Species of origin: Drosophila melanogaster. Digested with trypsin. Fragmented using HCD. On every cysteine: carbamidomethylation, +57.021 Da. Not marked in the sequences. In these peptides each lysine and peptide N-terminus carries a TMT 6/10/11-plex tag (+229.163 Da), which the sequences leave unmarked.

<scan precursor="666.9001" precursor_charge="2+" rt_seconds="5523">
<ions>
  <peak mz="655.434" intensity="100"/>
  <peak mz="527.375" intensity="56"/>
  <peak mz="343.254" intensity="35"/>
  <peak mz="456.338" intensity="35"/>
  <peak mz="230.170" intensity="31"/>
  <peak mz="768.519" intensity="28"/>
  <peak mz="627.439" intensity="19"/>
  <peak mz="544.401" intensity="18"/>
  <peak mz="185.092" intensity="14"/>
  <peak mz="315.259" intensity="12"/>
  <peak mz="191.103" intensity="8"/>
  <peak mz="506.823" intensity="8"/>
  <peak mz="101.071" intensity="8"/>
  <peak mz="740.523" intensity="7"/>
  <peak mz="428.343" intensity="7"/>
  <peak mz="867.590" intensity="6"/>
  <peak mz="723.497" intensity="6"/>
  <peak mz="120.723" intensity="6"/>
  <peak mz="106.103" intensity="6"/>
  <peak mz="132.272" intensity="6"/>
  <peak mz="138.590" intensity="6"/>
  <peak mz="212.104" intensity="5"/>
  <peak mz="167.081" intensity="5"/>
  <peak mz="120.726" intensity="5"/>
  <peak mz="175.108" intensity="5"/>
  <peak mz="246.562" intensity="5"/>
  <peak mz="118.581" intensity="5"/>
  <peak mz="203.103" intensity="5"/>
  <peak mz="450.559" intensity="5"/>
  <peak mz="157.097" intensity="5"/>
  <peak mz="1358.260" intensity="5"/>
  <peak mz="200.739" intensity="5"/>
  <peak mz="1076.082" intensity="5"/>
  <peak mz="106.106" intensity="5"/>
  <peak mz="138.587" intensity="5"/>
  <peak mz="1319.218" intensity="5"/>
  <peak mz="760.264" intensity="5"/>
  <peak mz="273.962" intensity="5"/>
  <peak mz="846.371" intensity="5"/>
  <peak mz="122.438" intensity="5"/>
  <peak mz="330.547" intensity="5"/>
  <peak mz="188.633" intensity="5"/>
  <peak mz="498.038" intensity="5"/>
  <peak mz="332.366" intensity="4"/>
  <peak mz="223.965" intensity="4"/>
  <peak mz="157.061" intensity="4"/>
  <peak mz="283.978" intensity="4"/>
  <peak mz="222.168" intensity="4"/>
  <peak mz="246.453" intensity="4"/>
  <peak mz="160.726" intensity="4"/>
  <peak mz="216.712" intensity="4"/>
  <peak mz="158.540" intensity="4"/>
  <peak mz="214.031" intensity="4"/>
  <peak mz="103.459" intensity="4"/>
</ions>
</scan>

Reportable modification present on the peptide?
The answer is no.

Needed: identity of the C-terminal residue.
Alanine, written A.

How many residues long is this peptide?
It contains 11 residues.

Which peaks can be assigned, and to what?
101.071 = imm. Q | 175.108 = int(TT-CO) | 185.092 = int(TT-H2O) | 191.103 = y2 | 203.103 = int(TT) | 230.170 = whole tag | 315.259 = a1 | 343.254 = b1 | 428.343 = a2 | 456.338 = b2 | 527.375 = b3 | 627.439 = a4 | 655.434 = b4 | 740.523 = a5 | 768.519 = b5 | 867.590 = b6

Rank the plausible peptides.
LIAQIVSSTTA [very high]

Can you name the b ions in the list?
b1, b2, b3, b4, b5 and b6.

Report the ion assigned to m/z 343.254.
The identity of the m/z 343.254 peak is b1: the first residue (L), charge 1+.

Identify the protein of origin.
Tubulin alpha-4 chain (alphaTub67C, P06606), residues 241 to 251.